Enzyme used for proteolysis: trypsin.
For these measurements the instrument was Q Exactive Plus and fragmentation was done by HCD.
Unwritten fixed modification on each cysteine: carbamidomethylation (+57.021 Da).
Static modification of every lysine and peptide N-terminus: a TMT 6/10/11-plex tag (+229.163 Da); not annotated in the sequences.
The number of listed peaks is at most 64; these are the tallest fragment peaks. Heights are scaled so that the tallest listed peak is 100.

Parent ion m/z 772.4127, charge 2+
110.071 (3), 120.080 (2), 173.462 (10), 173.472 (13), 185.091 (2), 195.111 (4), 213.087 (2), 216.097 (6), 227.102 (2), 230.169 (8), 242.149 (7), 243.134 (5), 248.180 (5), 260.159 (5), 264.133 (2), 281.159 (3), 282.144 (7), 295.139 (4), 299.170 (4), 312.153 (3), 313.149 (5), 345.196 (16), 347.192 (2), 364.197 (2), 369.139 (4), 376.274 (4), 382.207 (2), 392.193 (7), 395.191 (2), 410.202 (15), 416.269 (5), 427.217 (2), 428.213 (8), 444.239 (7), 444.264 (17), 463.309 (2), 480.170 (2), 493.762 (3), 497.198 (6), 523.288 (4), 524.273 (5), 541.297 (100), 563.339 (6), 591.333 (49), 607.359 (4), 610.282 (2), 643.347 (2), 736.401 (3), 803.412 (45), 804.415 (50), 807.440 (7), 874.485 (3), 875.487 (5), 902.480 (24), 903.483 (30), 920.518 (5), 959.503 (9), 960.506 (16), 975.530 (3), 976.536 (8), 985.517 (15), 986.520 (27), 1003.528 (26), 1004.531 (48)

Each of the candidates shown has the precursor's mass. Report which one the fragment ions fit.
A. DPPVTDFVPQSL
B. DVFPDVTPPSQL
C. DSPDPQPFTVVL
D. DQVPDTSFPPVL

B, peptide DVFPDVTPPSQL.

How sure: 0.99
Assignments: 541.297 [y5]; 591.333 [b3]; 803.412 [b5]; 1003.528 [b7]; 902.480 [b6]; 444.264 [b2]; 345.196 [b1]; 410.202 [internal PPSQ]; 985.517 [b7-H2O]; 230.169 [cleaved tag]; 242.149 [y2-H2O]; 282.144 [internal PPS]; 444.239 [y4]; 563.339 [a3]; 216.097 [internal SQ]; 313.149 [internal PSQ]; 243.134 [y2-NH3]; 416.269 [a2]; 260.159 [y2]; 524.273 [y5-NH3]; 195.111 [internal PP]; 523.288 [y5-H2O]; 295.139 [internal PSQ-H2O]; 874.485 [a6]; 975.530 [a7]; 312.153 [internal PDV]; 347.192 [y3]; 264.133 [internal PPS-H2O]; 427.217 [y4-NH3]; 185.091 [internal PS]; 213.087 [internal PD]; 120.080 [imm F]